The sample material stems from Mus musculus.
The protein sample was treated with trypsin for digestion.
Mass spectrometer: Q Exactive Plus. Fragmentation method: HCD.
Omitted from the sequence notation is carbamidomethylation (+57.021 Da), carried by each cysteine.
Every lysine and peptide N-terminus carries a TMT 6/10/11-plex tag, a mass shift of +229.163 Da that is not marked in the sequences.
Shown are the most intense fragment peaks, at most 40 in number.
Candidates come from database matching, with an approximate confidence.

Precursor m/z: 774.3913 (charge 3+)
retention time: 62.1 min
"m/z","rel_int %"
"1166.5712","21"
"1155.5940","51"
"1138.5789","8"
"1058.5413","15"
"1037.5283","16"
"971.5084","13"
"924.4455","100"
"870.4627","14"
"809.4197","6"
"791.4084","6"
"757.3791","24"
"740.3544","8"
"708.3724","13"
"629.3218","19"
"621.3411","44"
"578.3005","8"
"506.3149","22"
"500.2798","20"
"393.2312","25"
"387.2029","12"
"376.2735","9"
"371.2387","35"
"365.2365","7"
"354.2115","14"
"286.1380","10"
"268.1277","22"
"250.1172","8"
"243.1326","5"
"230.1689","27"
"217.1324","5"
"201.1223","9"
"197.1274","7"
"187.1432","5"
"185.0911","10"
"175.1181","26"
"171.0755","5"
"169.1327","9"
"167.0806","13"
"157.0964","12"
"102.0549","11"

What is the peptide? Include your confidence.
YIDSTDLEPSTLQEEPVR
Conf.: 99%
Competing matches: none close

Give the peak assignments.
102.05 = immonium E, 157.10 = internal-PS-CO, 167.08 = internal-PS-H2O, 169.13 = internal-PV-CO, 175.12 = y1+, 185.09 = internal-PS, 197.13 = internal-PV, 230.17 = intact tag, 243.13 = internal-LE, 268.13 = internal-PST-H2O, 286.14 = internal-PST, 354.21 = y3-NH3+, 365.24 = a1+, 371.24 = y3+, 393.23 = b1+, 500.28 = y4+, 506.31 = b2+, 578.30 = y10++, 621.34 = b3+, 629.32 = y5+, 708.37 = b4+, 740.35 = y6-NH3+, 757.38 = y6+, 791.41 = b5-H2O+, 809.42 = b5+, 870.46 = y7+, 924.45 = b6+, 971.51 = y8+, 1037.53 = b7+, 1058.54 = y9+, 1138.58 = a8+, 1155.59 = y10+, 1166.57 = b8+

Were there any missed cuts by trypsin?
No missed cleavages.

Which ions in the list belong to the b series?
b1, b2, b3, b4, b5, b6, b7 and b8.

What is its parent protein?
CTP synthase 1 (Ctps1, P70698), residues 336 to 353.